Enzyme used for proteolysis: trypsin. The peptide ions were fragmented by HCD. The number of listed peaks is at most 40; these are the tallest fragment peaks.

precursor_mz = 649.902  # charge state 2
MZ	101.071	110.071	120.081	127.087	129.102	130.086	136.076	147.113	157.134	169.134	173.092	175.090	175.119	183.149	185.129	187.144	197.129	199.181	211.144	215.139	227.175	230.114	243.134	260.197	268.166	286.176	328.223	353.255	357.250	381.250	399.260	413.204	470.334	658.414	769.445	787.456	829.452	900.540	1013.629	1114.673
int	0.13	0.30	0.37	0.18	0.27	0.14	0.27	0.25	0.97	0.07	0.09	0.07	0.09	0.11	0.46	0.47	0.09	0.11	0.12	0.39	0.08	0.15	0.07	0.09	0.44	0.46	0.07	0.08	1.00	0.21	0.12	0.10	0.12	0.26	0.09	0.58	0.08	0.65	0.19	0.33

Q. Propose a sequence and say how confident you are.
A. AITLIESTLPLK (99%)

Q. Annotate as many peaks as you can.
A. y1 (147.113), y2 (260.197), y3 (357.250), y4 (470.334), y6 (658.414), y7 (787.456), y8 (900.540), y9 (1013.629), y10 (1114.673), b2 (185.129), b3 (286.176), b4 (399.260), y1-H2O (129.102), y1-NH3 (130.086), y7-H2O (769.445), b3-H2O (268.166), b4-H2O (381.250), a2 (157.134), int LP-CO (183.149), int IT-CO (187.144), int IT-H2O (197.129), int LI-CO (199.181), int LP (211.144), int IT (215.139), int LI (227.175), int IE (243.134), int ITL (328.223)

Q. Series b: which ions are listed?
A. b2, b3 and b4.

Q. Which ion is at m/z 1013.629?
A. m/z 1013.629 is assigned as y9, that is, the last 9 residues (LIESTLPLK), charge 1+.